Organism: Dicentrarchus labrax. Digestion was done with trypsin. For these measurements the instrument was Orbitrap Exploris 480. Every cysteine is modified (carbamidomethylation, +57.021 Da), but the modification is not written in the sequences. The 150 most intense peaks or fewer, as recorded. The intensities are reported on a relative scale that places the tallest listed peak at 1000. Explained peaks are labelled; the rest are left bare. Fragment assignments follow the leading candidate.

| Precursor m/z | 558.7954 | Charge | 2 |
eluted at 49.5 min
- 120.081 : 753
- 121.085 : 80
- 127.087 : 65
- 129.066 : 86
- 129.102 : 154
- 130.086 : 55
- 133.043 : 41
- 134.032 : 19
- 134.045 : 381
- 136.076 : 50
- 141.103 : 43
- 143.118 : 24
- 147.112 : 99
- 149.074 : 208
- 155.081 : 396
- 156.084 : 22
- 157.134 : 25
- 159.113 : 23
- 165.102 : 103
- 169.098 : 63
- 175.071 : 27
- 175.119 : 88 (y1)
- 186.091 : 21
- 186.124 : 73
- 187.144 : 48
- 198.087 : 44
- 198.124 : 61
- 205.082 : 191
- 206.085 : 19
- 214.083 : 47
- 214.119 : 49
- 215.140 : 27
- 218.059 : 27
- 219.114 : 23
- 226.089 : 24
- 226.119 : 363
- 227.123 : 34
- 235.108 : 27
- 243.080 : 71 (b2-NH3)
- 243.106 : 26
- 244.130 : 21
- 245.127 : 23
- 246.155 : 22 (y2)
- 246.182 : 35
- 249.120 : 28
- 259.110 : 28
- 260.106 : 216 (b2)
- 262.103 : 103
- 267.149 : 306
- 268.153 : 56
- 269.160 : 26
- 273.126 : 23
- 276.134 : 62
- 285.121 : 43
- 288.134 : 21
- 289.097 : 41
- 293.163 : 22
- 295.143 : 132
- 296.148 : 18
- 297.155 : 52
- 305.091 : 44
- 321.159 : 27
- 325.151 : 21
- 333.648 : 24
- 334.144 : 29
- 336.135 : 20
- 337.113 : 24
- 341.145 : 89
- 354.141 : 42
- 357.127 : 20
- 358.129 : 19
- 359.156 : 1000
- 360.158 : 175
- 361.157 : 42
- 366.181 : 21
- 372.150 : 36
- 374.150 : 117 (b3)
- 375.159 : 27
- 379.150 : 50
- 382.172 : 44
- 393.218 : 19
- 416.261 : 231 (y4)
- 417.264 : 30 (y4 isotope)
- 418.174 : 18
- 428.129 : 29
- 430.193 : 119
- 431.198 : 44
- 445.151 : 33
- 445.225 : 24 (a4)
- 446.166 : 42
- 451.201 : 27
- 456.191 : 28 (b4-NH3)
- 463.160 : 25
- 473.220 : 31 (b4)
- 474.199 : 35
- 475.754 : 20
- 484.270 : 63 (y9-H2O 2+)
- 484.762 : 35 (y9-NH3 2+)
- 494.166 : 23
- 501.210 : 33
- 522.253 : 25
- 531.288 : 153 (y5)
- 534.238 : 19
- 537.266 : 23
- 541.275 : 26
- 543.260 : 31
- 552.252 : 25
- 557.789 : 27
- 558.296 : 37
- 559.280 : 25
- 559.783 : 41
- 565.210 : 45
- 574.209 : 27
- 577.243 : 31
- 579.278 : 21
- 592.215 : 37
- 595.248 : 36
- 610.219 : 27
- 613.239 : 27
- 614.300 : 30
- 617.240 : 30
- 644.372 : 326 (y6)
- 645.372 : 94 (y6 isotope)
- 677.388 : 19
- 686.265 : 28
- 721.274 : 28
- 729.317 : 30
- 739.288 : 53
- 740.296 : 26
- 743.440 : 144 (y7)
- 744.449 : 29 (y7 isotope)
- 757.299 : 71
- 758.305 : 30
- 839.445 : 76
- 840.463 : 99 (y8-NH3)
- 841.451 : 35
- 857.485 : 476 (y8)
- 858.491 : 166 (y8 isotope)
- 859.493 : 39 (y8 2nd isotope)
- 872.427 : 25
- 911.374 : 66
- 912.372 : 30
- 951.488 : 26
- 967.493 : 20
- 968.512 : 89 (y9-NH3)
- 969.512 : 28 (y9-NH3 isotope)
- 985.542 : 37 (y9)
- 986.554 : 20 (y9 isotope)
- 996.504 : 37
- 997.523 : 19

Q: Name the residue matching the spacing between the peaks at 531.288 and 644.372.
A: With a residue mass of 113.084, leucine or isoleucine (L/I) matches the gap of 113.084.

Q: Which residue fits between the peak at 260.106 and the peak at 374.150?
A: The separation is 114.044, consistent with asparagine (N) at residue mass 114.043.

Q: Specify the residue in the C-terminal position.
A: Residue: arginine (R).

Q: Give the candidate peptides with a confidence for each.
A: MQNVIDGLAR (confidence 99%)

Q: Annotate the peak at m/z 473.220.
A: m/z 473.220 is labelled b4, which refers to the first 4 residues (MQNV), charge 1+.